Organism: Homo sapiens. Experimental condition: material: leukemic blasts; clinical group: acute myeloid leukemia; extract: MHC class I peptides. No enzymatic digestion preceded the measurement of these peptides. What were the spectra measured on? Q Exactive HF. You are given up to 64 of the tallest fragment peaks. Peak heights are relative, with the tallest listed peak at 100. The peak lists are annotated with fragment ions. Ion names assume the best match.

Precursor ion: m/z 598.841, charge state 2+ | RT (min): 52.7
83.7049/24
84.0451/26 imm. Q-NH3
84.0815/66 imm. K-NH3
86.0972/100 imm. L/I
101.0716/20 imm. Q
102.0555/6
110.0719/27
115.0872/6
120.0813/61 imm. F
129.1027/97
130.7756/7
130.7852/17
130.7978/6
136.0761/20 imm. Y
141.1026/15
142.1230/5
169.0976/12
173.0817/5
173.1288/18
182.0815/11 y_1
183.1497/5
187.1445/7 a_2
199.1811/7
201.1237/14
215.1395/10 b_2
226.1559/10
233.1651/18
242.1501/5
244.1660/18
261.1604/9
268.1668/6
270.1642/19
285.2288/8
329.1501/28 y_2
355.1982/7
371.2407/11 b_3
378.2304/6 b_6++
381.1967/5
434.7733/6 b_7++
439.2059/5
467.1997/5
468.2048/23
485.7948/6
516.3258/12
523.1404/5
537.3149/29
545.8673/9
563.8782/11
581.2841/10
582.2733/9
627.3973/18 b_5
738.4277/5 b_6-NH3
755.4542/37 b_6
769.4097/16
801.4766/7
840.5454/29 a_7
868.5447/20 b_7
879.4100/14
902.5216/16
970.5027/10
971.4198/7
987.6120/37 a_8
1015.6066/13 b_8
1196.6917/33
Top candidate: ITRQKQLFY
Probability: 99%
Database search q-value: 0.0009 | Protein: Mortality factor 4-like protein 1 (MORF4L1, Q9UBU8) | Observed mass: 1195.667 Da